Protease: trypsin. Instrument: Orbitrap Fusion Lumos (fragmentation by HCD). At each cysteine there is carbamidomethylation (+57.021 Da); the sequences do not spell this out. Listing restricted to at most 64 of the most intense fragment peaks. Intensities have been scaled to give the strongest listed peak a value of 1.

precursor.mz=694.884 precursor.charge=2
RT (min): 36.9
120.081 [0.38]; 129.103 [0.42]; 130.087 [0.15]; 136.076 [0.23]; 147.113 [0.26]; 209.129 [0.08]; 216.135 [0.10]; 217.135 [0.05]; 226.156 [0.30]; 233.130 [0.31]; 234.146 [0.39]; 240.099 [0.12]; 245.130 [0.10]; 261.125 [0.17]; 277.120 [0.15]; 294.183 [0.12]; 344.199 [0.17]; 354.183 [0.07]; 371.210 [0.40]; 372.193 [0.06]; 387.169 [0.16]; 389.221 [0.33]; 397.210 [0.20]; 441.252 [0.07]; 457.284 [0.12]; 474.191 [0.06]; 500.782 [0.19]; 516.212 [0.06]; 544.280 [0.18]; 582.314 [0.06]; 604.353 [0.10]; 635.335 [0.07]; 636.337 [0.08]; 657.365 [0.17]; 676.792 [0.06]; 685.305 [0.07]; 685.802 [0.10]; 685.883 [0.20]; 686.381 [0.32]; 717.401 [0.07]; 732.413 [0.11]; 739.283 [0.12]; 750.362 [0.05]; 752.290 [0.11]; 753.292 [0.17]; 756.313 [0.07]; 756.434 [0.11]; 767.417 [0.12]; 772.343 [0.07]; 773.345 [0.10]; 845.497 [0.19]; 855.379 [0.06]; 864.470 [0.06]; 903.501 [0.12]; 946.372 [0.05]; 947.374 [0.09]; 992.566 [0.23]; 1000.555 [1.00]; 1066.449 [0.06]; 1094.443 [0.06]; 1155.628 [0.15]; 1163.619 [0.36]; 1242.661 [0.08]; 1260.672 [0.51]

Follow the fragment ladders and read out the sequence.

Taking the precursor at m/z 694.884 with its charge of 2+, we get a neutral mass of 1387.753 Da.

The y ions, taken from the C-terminus, build up from water plus a proton (19.018):
y1 147.113: +128.095 = K
y2 234.146: +87.033 = S
y3 397.210: +163.064 = Y
y4 544.280: +147.070 = F
y5 657.365: +113.085 = L/I
y6 756.434: +99.069 = V
y7 903.501: +147.067 = F
y8 1000.555: +97.054 = P
y9 1163.619: +163.064 = Y
y10 1260.672: +97.053 = P
Gap between the last y ion and the whole peptide (MH+): 128.09 = K

Take a proton (1.007) as the start and read the b series from the N-terminus:
b2 226.156: +225.149 = a gap consistent with K + P
b3 389.221: +163.065 = Y
b ion 732.413: +343.192 = unidentified residues
b ion 845.497: +113.084 = L/I
b ion 992.566: +147.069 = F
b ion 1155.628: +163.062 = Y
b ion 1242.661: +87.033 = S
Remaining mass between the last b ion and MH+ - H2O: 128.09 = K

The matched peptide reads KPYPFVLFYSK and has a calculated mass of 1387.754 Da. These steps cannot tell L from I.

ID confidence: secure
Ions assigned: 1000.555 = y8, 1260.672 = y10, 129.103 = y1-H2O, 371.210 = b3-H2O, 234.146 = y2, 120.081 = immonium F, 1163.619 = y9, 389.221 = b3, 686.381 = precursor-NH3++, 233.130 = int(PY-CO), 226.156 = b2, 147.113 = y1, 136.076 = immonium Y, 992.566 = b8, 685.883 = precursor-H2O++, 397.210 = y3, 500.782 = y8++, 845.497 = b7, 544.280 = y4, 657.365 = y5, 261.125 = int(PY), 344.199 = int(PFV), 1155.628 = b9, 130.087 = y1-NH3, 903.501 = y7, 767.417 = int(PFVLFY), 457.284 = int(PFVL), 756.434 = y6, 732.413 = b6, 216.135 = y2-H2O, 604.353 = int(PFVLF), 245.130 = int(PF), 1242.661 = b10, 209.129 = b2-NH3, 717.401 = int(PYPFVL), 582.314 = y9++, 372.193 = b3-NH3, 217.135 = int(PF-CO)